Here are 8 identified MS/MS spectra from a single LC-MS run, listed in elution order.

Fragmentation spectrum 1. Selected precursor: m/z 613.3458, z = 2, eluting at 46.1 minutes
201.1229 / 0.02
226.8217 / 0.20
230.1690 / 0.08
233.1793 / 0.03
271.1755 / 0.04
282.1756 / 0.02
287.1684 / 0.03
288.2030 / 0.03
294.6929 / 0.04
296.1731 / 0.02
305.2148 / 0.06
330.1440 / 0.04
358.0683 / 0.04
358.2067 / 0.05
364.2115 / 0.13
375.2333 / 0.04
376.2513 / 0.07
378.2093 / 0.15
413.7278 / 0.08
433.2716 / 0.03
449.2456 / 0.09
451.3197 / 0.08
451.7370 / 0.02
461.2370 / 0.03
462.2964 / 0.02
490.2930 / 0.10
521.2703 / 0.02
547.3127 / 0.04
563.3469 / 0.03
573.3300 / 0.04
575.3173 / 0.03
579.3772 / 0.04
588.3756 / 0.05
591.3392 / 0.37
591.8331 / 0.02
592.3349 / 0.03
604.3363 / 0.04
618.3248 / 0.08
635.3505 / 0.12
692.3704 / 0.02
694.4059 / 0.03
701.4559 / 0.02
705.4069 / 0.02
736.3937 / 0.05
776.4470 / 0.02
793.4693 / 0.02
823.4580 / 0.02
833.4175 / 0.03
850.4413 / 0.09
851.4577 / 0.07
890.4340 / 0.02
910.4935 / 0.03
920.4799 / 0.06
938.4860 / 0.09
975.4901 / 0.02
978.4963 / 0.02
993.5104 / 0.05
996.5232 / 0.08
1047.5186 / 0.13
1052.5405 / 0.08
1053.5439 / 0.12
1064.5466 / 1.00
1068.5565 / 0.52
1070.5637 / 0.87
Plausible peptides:
1. [TMTpro]-ANTPYSLR | very high
Monoisotopic mass: 1224.6787 Da
Intensity explained: 27%
Bond coverage: 5 of 7
Precursor neutral mass: 1224.677 Da
Order not fixed by the main ion series: P4-Y5, L7-R8
Assignments:
201.1229 / 0.02 unassigned
226.8217 / 0.20 unassigned
230.1690 / 0.08 unassigned
233.1793 / 0.03 unassigned
271.1755 / 0.04 y2-NH3+
282.1756 / 0.02 unassigned
287.1684 / 0.03 unassigned
288.2030 / 0.03 y2+
294.6929 / 0.04 unassigned
296.1731 / 0.02 unassigned
305.2148 / 0.06 intact tag
330.1440 / 0.04 unassigned
358.0683 / 0.04 unassigned
358.2067 / 0.05 y3-NH3+
364.2115 / 0.13 unassigned
375.2333 / 0.04 y3+
376.2513 / 0.07 b1+
378.2093 / 0.15 unassigned
413.7278 / 0.08 unassigned
433.2716 / 0.03 unassigned
449.2456 / 0.09 unassigned
451.3197 / 0.08 unassigned
451.7370 / 0.02 unassigned
461.2370 / 0.03 int. PYSL
462.2964 / 0.02 a2+
490.2930 / 0.10 b2+
521.2703 / 0.02 y4-NH3+
547.3127 / 0.04 unassigned
563.3469 / 0.03 a3+
573.3300 / 0.04 b3-H2O+
575.3173 / 0.03 unassigned
579.3772 / 0.04 unassigned
588.3756 / 0.05 unassigned
591.3392 / 0.37 b3+
591.8331 / 0.02 unassigned
592.3349 / 0.03 unassigned
604.3363 / 0.04 prec-H2O++
618.3248 / 0.08 y5-NH3+
635.3505 / 0.12 y5+
692.3704 / 0.02 unassigned
694.4059 / 0.03 unassigned
701.4559 / 0.02 unassigned
705.4069 / 0.02 unassigned
736.3937 / 0.05 y6+
776.4470 / 0.02 unassigned
793.4693 / 0.02 unassigned
823.4580 / 0.02 a5+
833.4175 / 0.03 y7-NH3+
850.4413 / 0.09 y7+
851.4577 / 0.07 b5+
890.4340 / 0.02 unassigned
910.4935 / 0.03 a6+
920.4799 / 0.06 b6-H2O+
938.4860 / 0.09 b6+
975.4901 / 0.02 unassigned
978.4963 / 0.02 unassigned
993.5104 / 0.05 unassigned
996.5232 / 0.08 unassigned
1047.5186 / 0.13 unassigned
1052.5405 / 0.08 unassigned
1053.5439 / 0.12 unassigned
1064.5466 / 1.00 unassigned
1068.5565 / 0.52 unassigned
1070.5637 / 0.87 unassigned

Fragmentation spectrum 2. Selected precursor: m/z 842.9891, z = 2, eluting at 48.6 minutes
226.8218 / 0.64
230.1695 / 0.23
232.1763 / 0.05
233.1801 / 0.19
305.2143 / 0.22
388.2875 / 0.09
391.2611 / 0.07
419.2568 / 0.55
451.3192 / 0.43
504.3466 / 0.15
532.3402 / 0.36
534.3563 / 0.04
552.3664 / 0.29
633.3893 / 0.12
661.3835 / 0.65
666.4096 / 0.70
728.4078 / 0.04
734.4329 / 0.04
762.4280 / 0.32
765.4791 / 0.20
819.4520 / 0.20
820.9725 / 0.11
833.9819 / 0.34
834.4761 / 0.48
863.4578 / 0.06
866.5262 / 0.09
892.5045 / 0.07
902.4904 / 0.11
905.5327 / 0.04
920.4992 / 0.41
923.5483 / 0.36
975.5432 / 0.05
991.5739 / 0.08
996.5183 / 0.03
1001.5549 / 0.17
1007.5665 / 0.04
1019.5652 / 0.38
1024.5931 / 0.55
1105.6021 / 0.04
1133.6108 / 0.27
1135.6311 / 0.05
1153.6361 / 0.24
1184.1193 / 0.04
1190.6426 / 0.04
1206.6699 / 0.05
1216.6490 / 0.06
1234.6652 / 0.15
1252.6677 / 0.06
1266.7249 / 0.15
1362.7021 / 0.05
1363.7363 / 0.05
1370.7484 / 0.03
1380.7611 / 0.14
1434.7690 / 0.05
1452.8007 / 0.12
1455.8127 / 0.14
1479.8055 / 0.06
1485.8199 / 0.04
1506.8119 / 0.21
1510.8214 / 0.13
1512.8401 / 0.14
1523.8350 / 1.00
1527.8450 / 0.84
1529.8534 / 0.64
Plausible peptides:
1. [TMTpro]-NLETGTVNTK[TMTpro] | very high
Monoisotopic mass: 1683.9652 Da
Intensity explained: 61%
Bond coverage: 9 of 9
Precursor neutral mass: 1683.964 Da
Order not fixed by the main ion series: none
Assignments:
226.8218 / 0.64 unassigned
230.1695 / 0.23 unassigned
232.1763 / 0.05 unassigned
233.1801 / 0.19 unassigned
305.2143 / 0.22 intact tag
388.2875 / 0.09 unassigned
391.2611 / 0.07 a1+
419.2568 / 0.55 b1+
451.3192 / 0.43 y1+
504.3466 / 0.15 a2+
532.3402 / 0.36 b2+
534.3563 / 0.04 y2-H2O+
552.3664 / 0.29 y2+
633.3893 / 0.12 a3+
661.3835 / 0.65 b3+
666.4096 / 0.70 y3+
728.4078 / 0.04 unassigned
734.4329 / 0.04 a4+
762.4280 / 0.32 b4+
765.4791 / 0.20 y4+
819.4520 / 0.20 b5+
820.9725 / 0.11 unassigned
833.9819 / 0.34 prec-H2O++
834.4761 / 0.48 prec-NH3++
863.4578 / 0.06 unassigned
866.5262 / 0.09 y5+
892.5045 / 0.07 a6+
902.4904 / 0.11 b6-H2O+
905.5327 / 0.04 y6-H2O+
920.4992 / 0.41 b6+
923.5483 / 0.36 y6+
975.5432 / 0.05 unassigned
991.5739 / 0.08 a7+
996.5183 / 0.03 unassigned
1001.5549 / 0.17 b7-H2O+
1007.5665 / 0.04 y7-NH3+
1019.5652 / 0.38 b7+
1024.5931 / 0.55 y7+
1105.6021 / 0.04 unassigned
1133.6108 / 0.27 b8+
1135.6311 / 0.05 y8-H2O+
1153.6361 / 0.24 y8+
1184.1193 / 0.04 unassigned
1190.6426 / 0.04 unassigned
1206.6699 / 0.05 a9+
1216.6490 / 0.06 b9-H2O+
1234.6652 / 0.15 b9+
1252.6677 / 0.06 unassigned
1266.7249 / 0.15 y9+
1362.7021 / 0.05 unassigned
1363.7363 / 0.05 unassigned
1370.7484 / 0.03 unassigned
1380.7611 / 0.14 unassigned
1434.7690 / 0.05 unassigned
1452.8007 / 0.12 unassigned
1455.8127 / 0.14 unassigned
1479.8055 / 0.06 unassigned
1485.8199 / 0.04 unassigned
1506.8119 / 0.21 unassigned
1510.8214 / 0.13 unassigned
1512.8401 / 0.14 unassigned
1523.8350 / 1.00 unassigned
1527.8450 / 0.84 unassigned
1529.8534 / 0.64 unassigned

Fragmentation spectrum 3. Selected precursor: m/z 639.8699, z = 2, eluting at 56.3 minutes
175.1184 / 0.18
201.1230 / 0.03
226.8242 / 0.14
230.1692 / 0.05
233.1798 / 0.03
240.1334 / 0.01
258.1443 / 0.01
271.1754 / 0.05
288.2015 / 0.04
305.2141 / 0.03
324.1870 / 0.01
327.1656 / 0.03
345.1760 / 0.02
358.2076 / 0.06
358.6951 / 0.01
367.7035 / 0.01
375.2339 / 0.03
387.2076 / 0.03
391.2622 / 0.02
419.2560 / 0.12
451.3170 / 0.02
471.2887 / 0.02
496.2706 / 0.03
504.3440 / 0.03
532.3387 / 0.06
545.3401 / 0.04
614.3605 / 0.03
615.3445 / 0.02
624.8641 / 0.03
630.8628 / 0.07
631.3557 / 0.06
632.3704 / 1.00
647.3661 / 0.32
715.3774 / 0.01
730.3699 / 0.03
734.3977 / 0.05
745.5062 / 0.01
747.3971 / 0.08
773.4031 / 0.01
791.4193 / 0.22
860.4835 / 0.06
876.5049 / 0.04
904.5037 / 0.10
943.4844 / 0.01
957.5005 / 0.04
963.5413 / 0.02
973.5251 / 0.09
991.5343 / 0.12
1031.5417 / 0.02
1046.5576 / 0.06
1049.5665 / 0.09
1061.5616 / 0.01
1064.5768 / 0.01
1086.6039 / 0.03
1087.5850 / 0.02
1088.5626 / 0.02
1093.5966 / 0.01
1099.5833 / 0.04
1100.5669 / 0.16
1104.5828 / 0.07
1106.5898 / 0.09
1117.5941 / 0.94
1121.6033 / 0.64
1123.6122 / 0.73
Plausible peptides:
1. [TMTpro]-NIDSGLSIR | very high
Monoisotopic mass: 1277.7264 Da
Intensity explained: 48%
Bond coverage: 8 of 8
Precursor neutral mass: 1277.725 Da
Order not fixed by the main ion series: none
Assignments:
175.1184 / 0.18 y1+
201.1230 / 0.03 int. LS
226.8242 / 0.14 unassigned
230.1692 / 0.05 unassigned
233.1798 / 0.03 unassigned
240.1334 / 0.01 int. SGL-H2O
258.1443 / 0.01 int. SGL
271.1754 / 0.05 y2-NH3+
288.2015 / 0.04 y2+
305.2141 / 0.03 intact tag
324.1870 / 0.01 unassigned
327.1656 / 0.03 unassigned
345.1760 / 0.02 int. SGLS
358.2076 / 0.06 y3-NH3+
358.6951 / 0.01 unassigned
367.7035 / 0.01 unassigned
375.2339 / 0.03 y3+
387.2076 / 0.03 unassigned
391.2622 / 0.02 a1+
419.2560 / 0.12 b1+
451.3170 / 0.02 unassigned
471.2887 / 0.02 y4-NH3+
496.2706 / 0.03 unassigned
504.3440 / 0.03 a2+
532.3387 / 0.06 b2+
545.3401 / 0.04 y5+
614.3605 / 0.03 y6-H2O+
615.3445 / 0.02 y6-NH3+
624.8641 / 0.03 unassigned
630.8628 / 0.07 prec-H2O++
631.3557 / 0.06 prec-NH3++
632.3704 / 1.00 y6+
647.3661 / 0.32 b3+
715.3774 / 0.01 unassigned
730.3699 / 0.03 y7-NH3+
734.3977 / 0.05 b4+
745.5062 / 0.01 unassigned
747.3971 / 0.08 y7+
773.4031 / 0.01 b5-H2O+
791.4193 / 0.22 b5+
860.4835 / 0.06 y8+
876.5049 / 0.04 a6+
904.5037 / 0.10 b6+
943.4844 / 0.01 unassigned
957.5005 / 0.04 unassigned
963.5413 / 0.02 a7+
973.5251 / 0.09 b7-H2O+
991.5343 / 0.12 b7+
1031.5417 / 0.02 unassigned
1046.5576 / 0.06 unassigned
1049.5665 / 0.09 unassigned
1061.5616 / 0.01 unassigned
1064.5768 / 0.01 unassigned
1086.6039 / 0.03 b8-H2O+
1087.5850 / 0.02 b8-NH3+
1088.5626 / 0.02 unassigned
1093.5966 / 0.01 unassigned
1099.5833 / 0.04 unassigned
1100.5669 / 0.16 unassigned
1104.5828 / 0.07 unassigned
1106.5898 / 0.09 unassigned
1117.5941 / 0.94 unassigned
1121.6033 / 0.64 unassigned
1123.6122 / 0.73 unassigned

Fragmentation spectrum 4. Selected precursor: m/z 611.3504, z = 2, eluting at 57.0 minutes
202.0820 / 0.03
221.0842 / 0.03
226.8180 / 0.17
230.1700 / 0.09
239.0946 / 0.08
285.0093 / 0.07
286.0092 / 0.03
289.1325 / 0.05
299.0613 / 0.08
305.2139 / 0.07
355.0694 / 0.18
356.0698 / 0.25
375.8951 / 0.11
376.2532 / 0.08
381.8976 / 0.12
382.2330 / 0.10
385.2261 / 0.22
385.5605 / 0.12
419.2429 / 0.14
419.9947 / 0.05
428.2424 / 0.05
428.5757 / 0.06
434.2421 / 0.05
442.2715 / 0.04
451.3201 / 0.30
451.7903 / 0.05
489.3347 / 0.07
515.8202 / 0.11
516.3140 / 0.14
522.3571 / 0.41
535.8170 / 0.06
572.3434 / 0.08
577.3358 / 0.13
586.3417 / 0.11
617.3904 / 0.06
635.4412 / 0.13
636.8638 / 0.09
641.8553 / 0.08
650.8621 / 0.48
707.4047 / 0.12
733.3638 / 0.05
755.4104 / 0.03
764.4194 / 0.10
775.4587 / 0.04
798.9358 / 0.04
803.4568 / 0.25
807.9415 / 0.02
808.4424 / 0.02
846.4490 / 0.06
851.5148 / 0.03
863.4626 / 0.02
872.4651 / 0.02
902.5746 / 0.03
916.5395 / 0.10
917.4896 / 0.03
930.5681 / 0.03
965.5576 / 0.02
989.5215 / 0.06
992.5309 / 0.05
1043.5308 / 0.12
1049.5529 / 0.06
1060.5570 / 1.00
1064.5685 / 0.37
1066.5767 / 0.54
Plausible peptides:
1. [TMTpro]-ALQGELMR | high
Monoisotopic mass: 1220.6872 Da
Intensity explained: 13%
Bond coverage: 5 of 7
Precursor neutral mass: 1220.686 Da
Order not fixed by the main ion series: G4-E5, M7-R8
Assignments:
202.0820 / 0.03 unassigned
221.0842 / 0.03 unassigned
226.8180 / 0.17 unassigned
230.1700 / 0.09 unassigned
239.0946 / 0.08 unassigned
285.0093 / 0.07 unassigned
286.0092 / 0.03 unassigned
289.1325 / 0.05 y2-NH3+
299.0613 / 0.08 unassigned
305.2139 / 0.07 intact tag
355.0694 / 0.18 unassigned
356.0698 / 0.25 unassigned
375.8951 / 0.11 unassigned
376.2532 / 0.08 b1+
381.8976 / 0.12 unassigned
382.2330 / 0.10 unassigned
385.2261 / 0.22 unassigned
385.5605 / 0.12 unassigned
419.2429 / 0.14 y3+
419.9947 / 0.05 unassigned
428.2424 / 0.05 unassigned
428.5757 / 0.06 unassigned
434.2421 / 0.05 unassigned
442.2715 / 0.04 unassigned
451.3201 / 0.30 unassigned
451.7903 / 0.05 unassigned
489.3347 / 0.07 b2+
515.8202 / 0.11 unassigned
516.3140 / 0.14 unassigned
522.3571 / 0.41 unassigned
535.8170 / 0.06 unassigned
572.3434 / 0.08 unassigned
577.3358 / 0.13 unassigned
586.3417 / 0.11 unassigned
617.3904 / 0.06 b3+
635.4412 / 0.13 unassigned
636.8638 / 0.09 unassigned
641.8553 / 0.08 unassigned
650.8621 / 0.48 unassigned
707.4047 / 0.12 unassigned
733.3638 / 0.05 y6+
755.4104 / 0.03 unassigned
764.4194 / 0.10 unassigned
775.4587 / 0.04 a5+
798.9358 / 0.04 unassigned
803.4568 / 0.25 b5+
807.9415 / 0.02 unassigned
808.4424 / 0.02 unassigned
846.4490 / 0.06 y7+
851.5148 / 0.03 unassigned
863.4626 / 0.02 unassigned
872.4651 / 0.02 unassigned
902.5746 / 0.03 unassigned
916.5395 / 0.10 b6+
917.4896 / 0.03 unassigned
930.5681 / 0.03 unassigned
965.5576 / 0.02 unassigned
989.5215 / 0.06 unassigned
992.5309 / 0.05 unassigned
1043.5308 / 0.12 unassigned
1049.5529 / 0.06 unassigned
1060.5570 / 1.00 unassigned
1064.5685 / 0.37 unassigned
1066.5767 / 0.54 unassigned

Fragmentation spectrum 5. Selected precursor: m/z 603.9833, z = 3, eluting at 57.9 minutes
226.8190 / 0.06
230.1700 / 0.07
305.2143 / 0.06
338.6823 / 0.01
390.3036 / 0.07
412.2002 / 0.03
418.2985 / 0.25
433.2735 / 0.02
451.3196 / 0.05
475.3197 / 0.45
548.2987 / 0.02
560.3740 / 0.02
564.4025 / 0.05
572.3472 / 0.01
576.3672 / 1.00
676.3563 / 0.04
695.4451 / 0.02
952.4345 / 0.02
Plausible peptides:
1. [TMTpro]-QDQM[Oxidation]EYMLK[TMTpro] | high
Monoisotopic mass: 1808.9298 Da
Intensity explained: 12%
Bond coverage: 7 of 8
Precursor neutral mass: 1808.928 Da
Order not fixed by the main ion series: M4-E5
Assignments:
226.8190 / 0.06 unassigned
230.1700 / 0.07 unassigned
305.2143 / 0.06 intact tag
338.6823 / 0.01 unassigned
390.3036 / 0.07 unassigned
412.2002 / 0.03 unassigned
418.2985 / 0.25 unassigned
433.2735 / 0.02 b1+
451.3196 / 0.05 y1+
475.3197 / 0.45 unassigned
548.2987 / 0.02 b2+
560.3740 / 0.02 unassigned
564.4025 / 0.05 y2+
572.3472 / 0.01 unassigned
576.3672 / 1.00 unassigned
676.3563 / 0.04 b3+
695.4451 / 0.02 y3+
952.4345 / 0.02 b5+

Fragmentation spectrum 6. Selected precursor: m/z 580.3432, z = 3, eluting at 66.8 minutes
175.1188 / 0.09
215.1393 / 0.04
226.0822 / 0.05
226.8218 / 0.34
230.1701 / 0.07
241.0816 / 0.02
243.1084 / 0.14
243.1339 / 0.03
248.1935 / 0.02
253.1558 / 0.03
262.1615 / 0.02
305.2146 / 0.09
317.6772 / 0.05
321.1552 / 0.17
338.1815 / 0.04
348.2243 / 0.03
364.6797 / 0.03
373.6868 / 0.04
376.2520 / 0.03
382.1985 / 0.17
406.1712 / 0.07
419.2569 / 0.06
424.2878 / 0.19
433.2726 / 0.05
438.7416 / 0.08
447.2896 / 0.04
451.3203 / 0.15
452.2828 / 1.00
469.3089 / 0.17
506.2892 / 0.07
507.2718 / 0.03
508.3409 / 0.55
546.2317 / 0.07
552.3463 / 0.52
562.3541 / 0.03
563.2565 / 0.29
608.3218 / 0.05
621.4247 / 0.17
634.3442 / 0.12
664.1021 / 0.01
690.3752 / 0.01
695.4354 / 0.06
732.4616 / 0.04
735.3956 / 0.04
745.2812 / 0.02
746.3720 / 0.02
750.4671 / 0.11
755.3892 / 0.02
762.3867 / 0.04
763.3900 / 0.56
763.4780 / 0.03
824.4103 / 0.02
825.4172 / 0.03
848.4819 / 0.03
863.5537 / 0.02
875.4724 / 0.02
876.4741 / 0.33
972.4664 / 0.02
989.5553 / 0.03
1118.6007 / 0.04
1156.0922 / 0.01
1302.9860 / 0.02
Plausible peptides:
1. [TMTpro]-NSQELIELGK[TMTpro] | very high
Monoisotopic mass: 1738.0122 Da
Intensity explained: 35%
Bond coverage: 9 of 9
Precursor neutral mass: 1738.008 Da
Order not fixed by the main ion series: none
Assignments:
175.1188 / 0.09 unassigned
215.1393 / 0.04 unassigned
226.0822 / 0.05 unassigned
226.8218 / 0.34 unassigned
230.1701 / 0.07 unassigned
241.0816 / 0.02 unassigned
243.1084 / 0.14 unassigned
243.1339 / 0.03 unassigned
248.1935 / 0.02 unassigned
253.1558 / 0.03 unassigned
262.1615 / 0.02 unassigned
305.2146 / 0.09 intact tag
317.6772 / 0.05 unassigned
321.1552 / 0.17 unassigned
338.1815 / 0.04 unassigned
348.2243 / 0.03 unassigned
364.6797 / 0.03 unassigned
373.6868 / 0.04 unassigned
376.2520 / 0.03 unassigned
382.1985 / 0.17 unassigned
406.1712 / 0.07 unassigned
419.2569 / 0.06 b1+
424.2878 / 0.19 unassigned
433.2726 / 0.05 unassigned
438.7416 / 0.08 unassigned
447.2896 / 0.04 unassigned
451.3203 / 0.15 y1+
452.2828 / 1.00 unassigned
469.3089 / 0.17 unassigned
506.2892 / 0.07 b2+
507.2718 / 0.03 unassigned
508.3409 / 0.55 y2+
546.2317 / 0.07 unassigned
552.3463 / 0.52 unassigned
562.3541 / 0.03 unassigned
563.2565 / 0.29 unassigned
608.3218 / 0.05 unassigned
621.4247 / 0.17 y3+
634.3442 / 0.12 b3+
664.1021 / 0.01 unassigned
690.3752 / 0.01 unassigned
695.4354 / 0.06 unassigned
732.4616 / 0.04 y4-H2O+
735.3956 / 0.04 a4+
745.2812 / 0.02 unassigned
746.3720 / 0.02 unassigned
750.4671 / 0.11 y4+
755.3892 / 0.02 unassigned
762.3867 / 0.04 unassigned
763.3900 / 0.56 b4+
763.4780 / 0.03 unassigned
824.4103 / 0.02 unassigned
825.4172 / 0.03 unassigned
848.4819 / 0.03 a5+
863.5537 / 0.02 y5+
875.4724 / 0.02 unassigned
876.4741 / 0.33 b5+
972.4664 / 0.02 unassigned
989.5553 / 0.03 b6+
1118.6007 / 0.04 b7+
1156.0922 / 0.01 unassigned
1302.9860 / 0.02 unassigned

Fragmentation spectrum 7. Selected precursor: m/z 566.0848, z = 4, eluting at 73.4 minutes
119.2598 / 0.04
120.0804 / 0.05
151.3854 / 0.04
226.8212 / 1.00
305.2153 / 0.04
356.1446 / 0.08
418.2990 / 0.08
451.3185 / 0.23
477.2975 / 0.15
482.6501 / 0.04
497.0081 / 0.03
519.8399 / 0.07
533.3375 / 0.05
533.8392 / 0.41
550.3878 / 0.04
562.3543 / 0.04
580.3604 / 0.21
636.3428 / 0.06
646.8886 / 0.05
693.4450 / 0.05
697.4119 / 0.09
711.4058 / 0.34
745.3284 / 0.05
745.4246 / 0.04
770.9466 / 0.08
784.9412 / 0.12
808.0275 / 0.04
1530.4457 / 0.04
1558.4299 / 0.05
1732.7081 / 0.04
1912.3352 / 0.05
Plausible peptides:
1. [TMTpro]-SEK[TMTpro]LPEEFLEK[TMTpro] | very high
Monoisotopic mass: 2260.3136 Da
Intensity explained: 48%
Bond coverage: 7 of 10
Precursor neutral mass: 2260.310 Da
Order not fixed by the main ion series: S1-K3, P5-E6
Assignments:
119.2598 / 0.04 unassigned
120.0804 / 0.05 Imm-F
151.3854 / 0.04 unassigned
226.8212 / 1.00 unassigned
305.2153 / 0.04 intact tag
356.1446 / 0.08 int. PEE
418.2990 / 0.08 unassigned
451.3185 / 0.23 y1+
477.2975 / 0.15 b3++
482.6501 / 0.04 unassigned
497.0081 / 0.03 unassigned
519.8399 / 0.07 unassigned
533.3375 / 0.05 unassigned
533.8392 / 0.41 b4++
550.3878 / 0.04 unassigned
562.3543 / 0.04 y2-H2O+
580.3604 / 0.21 y2+
636.3428 / 0.06 unassigned
646.8886 / 0.05 b6++
693.4450 / 0.05 y3+
697.4119 / 0.09 unassigned
711.4058 / 0.34 b7++
745.3284 / 0.05 unassigned
745.4246 / 0.04 unassigned
770.9466 / 0.08 unassigned
784.9412 / 0.12 b8++
808.0275 / 0.04 unassigned
1530.4457 / 0.04 unassigned
1558.4299 / 0.05 unassigned
1732.7081 / 0.04 unassigned
1912.3352 / 0.05 unassigned

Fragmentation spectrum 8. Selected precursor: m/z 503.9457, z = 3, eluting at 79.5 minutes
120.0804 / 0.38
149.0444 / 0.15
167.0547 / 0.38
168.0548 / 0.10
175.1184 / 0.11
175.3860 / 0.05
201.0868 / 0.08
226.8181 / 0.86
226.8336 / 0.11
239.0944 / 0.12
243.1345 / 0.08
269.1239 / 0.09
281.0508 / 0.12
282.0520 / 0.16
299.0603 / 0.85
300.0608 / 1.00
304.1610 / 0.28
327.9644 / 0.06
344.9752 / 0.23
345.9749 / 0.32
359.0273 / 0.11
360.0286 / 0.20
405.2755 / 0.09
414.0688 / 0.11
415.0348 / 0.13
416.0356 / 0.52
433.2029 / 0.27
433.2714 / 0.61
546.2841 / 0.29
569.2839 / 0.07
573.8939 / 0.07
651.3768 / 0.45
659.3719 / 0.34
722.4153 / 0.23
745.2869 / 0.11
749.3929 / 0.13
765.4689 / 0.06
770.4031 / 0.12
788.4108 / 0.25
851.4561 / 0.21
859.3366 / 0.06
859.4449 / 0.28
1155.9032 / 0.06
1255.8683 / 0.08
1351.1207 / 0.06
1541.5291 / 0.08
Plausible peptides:
1. [TMTpro]-QAFAELLEER | very high
Monoisotopic mass: 1508.8159 Da
Intensity explained: 37%
Bond coverage: 8 of 9
Precursor neutral mass: 1508.815 Da
Order not fixed by the main ion series: A2-F3
Assignments:
120.0804 / 0.38 Imm-F
149.0444 / 0.15 unassigned
167.0547 / 0.38 unassigned
168.0548 / 0.10 unassigned
175.1184 / 0.11 y1+
175.3860 / 0.05 unassigned
201.0868 / 0.08 unassigned
226.8181 / 0.86 unassigned
226.8336 / 0.11 unassigned
239.0944 / 0.12 unassigned
243.1345 / 0.08 unassigned
269.1239 / 0.09 unassigned
281.0508 / 0.12 unassigned
282.0520 / 0.16 unassigned
299.0603 / 0.85 unassigned
300.0608 / 1.00 unassigned
304.1610 / 0.28 y2+
327.9644 / 0.06 unassigned
344.9752 / 0.23 unassigned
345.9749 / 0.32 unassigned
359.0273 / 0.11 unassigned
360.0286 / 0.20 unassigned
405.2755 / 0.09 a1+
414.0688 / 0.11 unassigned
415.0348 / 0.13 unassigned
416.0356 / 0.52 unassigned
433.2029 / 0.27 y3+
433.2714 / 0.61 b1+
546.2841 / 0.29 y4+
569.2839 / 0.07 unassigned
573.8939 / 0.07 unassigned
651.3768 / 0.45 b3+
659.3719 / 0.34 y5+
722.4153 / 0.23 b4+
745.2869 / 0.11 unassigned
749.3929 / 0.13 unassigned
765.4689 / 0.06 unassigned
770.4031 / 0.12 y6-H2O+
788.4108 / 0.25 y6+
851.4561 / 0.21 b5+
859.3366 / 0.06 unassigned
859.4449 / 0.28 y7+
1155.9032 / 0.06 unassigned
1255.8683 / 0.08 unassigned
1351.1207 / 0.06 unassigned
1541.5291 / 0.08 unassigned

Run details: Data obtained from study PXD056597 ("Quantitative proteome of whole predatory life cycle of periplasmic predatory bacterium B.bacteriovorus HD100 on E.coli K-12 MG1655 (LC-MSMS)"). The biological material was derived from Bdellovibrio bacteriovorus HD100. The digesting enzyme was trypsin. MS/MS acquired on Orbitrap Fusion Lumos.